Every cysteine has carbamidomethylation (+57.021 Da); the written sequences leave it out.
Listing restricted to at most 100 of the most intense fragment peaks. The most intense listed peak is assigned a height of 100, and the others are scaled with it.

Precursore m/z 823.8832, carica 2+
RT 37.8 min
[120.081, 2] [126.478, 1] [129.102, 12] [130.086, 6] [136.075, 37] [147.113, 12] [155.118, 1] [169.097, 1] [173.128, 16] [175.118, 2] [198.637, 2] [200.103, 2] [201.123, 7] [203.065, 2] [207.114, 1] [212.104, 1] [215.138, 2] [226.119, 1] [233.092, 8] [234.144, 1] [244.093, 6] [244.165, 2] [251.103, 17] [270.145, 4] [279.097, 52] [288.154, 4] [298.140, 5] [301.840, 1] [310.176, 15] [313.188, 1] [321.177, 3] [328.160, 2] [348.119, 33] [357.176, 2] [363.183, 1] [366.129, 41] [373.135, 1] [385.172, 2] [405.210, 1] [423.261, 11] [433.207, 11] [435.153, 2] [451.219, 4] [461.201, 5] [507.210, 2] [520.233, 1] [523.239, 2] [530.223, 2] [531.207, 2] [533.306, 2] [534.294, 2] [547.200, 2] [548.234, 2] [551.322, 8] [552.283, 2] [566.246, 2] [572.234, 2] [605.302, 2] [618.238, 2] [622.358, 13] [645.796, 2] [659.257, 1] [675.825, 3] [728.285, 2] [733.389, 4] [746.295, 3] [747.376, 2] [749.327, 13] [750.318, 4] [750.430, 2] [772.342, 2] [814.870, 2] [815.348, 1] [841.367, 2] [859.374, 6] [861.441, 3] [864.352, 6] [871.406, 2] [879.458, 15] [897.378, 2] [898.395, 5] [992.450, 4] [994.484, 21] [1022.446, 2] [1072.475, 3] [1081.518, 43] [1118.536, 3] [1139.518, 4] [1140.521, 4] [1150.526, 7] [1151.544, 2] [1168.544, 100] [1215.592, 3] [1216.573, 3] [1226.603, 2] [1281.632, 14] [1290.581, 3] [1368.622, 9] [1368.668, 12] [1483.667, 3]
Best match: YDSLSSDEQAQLYK (0.99)
Mods: none | Elemental formula: C71H107N17O28 | Calculated monoisotopic mass: 1645.7471 Da | Explained intensity: 74% | Bonds covered: 11 of 13 | Protein's organism: Sordaria macrospora | Precursor neutral mass: 1645.752 Da | Cleavage: one end was not made by the enzyme | Order not shown by the fragments: Y1-D2, E8-Q9
Ion assignments: 129.102 y1-H2O, 130.086 y1-NH3, 136.075 imm(Y), 147.113 y1, 173.128 internal SL-CO, 200.103 internal QA, 201.123 internal SL, 203.065 internal DS, 251.103 a2, 270.145 internal SLS-H2O, 279.097 b2, 288.154 internal SLS, 310.176 y2, 313.188 internal AQL, 328.160 internal QAQ, 348.119 b3-H2O, 366.129 b3, 373.135 internal DEQ, 405.210 internal QLY, 423.261 y3, 461.201 b4-H2O, 533.306 y4-H2O, 534.294 y4-NH3, 548.234 b5-H2O, 551.322 y4, 566.246 b5, 622.358 y5, 675.825 y12-H2O²⁺, 733.389 y6-NH3, 814.870 precursor-H2O²⁺, 861.441 y7-H2O, 879.458 y7, 994.484 y8, 1081.518 y9, 1150.526 y10-H2O, 1168.544 y10, 1281.632 y11, 1368.668 y12

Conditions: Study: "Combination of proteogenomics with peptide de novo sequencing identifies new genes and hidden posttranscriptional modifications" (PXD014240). Sample source (organism): Sordaria macrospora. Recorded for this sample: strain: R19027 (wild type); genotype: wild type; genome: PRJNA391581; material: mycelium; time: 7 days; medium: BMM liquid medium; method: trypsin digestion, pH 8. Proteolysis: trypsin.